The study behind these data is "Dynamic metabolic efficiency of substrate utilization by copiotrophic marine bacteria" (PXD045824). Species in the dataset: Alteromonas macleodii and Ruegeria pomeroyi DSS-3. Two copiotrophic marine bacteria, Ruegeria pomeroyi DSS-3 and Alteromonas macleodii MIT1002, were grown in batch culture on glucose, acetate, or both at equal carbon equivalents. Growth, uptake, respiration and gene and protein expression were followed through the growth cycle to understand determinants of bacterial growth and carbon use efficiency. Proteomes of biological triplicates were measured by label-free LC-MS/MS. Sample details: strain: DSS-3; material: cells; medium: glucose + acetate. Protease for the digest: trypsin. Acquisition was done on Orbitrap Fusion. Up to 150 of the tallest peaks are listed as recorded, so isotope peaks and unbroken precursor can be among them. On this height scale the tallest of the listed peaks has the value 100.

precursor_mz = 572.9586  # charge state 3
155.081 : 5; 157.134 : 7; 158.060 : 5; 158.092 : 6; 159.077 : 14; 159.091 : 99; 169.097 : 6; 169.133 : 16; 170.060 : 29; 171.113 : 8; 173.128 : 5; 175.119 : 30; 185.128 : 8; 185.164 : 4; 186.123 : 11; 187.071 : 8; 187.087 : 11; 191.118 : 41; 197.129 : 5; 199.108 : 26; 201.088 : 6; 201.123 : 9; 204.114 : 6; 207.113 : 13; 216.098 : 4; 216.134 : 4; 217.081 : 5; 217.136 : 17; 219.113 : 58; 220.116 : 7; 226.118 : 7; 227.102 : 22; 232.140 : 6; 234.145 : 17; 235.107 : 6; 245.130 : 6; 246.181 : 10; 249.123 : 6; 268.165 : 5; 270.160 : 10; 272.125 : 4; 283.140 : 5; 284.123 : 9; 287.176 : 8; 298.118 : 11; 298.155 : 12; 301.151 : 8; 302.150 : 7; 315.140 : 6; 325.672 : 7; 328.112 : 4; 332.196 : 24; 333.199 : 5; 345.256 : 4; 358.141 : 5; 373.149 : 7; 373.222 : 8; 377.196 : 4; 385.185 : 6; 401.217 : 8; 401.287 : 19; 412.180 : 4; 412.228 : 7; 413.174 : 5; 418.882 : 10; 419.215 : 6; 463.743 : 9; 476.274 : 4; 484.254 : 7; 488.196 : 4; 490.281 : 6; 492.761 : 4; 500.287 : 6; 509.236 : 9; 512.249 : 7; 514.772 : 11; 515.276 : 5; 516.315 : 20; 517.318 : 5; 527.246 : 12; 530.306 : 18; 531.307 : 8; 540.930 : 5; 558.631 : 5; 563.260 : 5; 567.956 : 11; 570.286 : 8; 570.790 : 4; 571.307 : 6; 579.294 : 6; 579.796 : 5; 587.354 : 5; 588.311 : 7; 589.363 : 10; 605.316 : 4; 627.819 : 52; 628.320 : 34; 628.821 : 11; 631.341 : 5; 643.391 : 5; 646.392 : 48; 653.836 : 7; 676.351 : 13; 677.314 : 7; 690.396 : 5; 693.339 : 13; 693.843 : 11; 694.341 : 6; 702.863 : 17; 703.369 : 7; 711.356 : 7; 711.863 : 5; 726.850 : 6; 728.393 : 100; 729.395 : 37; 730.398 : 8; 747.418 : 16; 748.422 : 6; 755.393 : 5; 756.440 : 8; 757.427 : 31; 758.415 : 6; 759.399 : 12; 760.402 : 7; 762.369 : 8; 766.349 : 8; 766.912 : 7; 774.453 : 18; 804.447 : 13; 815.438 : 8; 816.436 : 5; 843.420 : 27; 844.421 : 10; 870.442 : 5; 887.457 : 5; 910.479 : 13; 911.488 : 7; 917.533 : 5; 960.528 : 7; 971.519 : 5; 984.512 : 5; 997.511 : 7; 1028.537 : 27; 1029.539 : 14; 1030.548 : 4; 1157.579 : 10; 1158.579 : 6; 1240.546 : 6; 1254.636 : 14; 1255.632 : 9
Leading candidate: FAIMPEGKDPDDLIR
Reliability: 99%
Monoisotopic mass: 1715.8553 Da
Precursor mass error: -0.7 ppm
Intensity explained: 40%
Bonds covered: 12 of 14
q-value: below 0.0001
Protein match: DNA primase (dnaG, Q5LSL8)
Position in protein: 340-354
Observed mass: 1715.854 Da
Residues whose order the peaks leave open: F1-A2
Peak annotations: 728.393 y6, 219.113 b2, 627.819 y11^2, 191.118 a2, 729.395 y6 13C, 628.320 y11^2 13C, 175.119 y1, 1028.537 y9, 843.420 y7, 332.196 b3, 516.315 y4, 401.287 y3, 1029.539 y9 13C, 1254.636 y11, 693.339 y12^2, 527.246 int(PEGKD), 514.772 y9^2, 693.843 y12^2 13C, 628.821 y11^2 13C2, 844.421 y7 13C, 1157.579 y10, 284.123 int(PEG), 1255.632 y11 13C, 301.151 int(GKD), 570.286 y10-H2O^2, 730.398 y6 13C2, 220.116 b2 13C, 694.341 y12^2 13C2, 579.294 y10^2, 158.092 y1-NH3, 1158.579 y10 13C, 358.141 int(MPE), 631.341 y5, 515.276 y9^2 13C, 333.199 b3 13C, 971.519 y8, 579.796 y10^2 13C, 517.318 y4 13C, 1030.548 y9 13C2, 570.790 y10-H2O^2 13C, 328.112 int(DPD)
Further peaks fit a co-eluting peptide: TNSIVDVPQGDELLGR [z=3] - 216.098 b2, 232.140 y2, 587.354 y5, 759.399 y7, 887.457 y8, 984.512 y9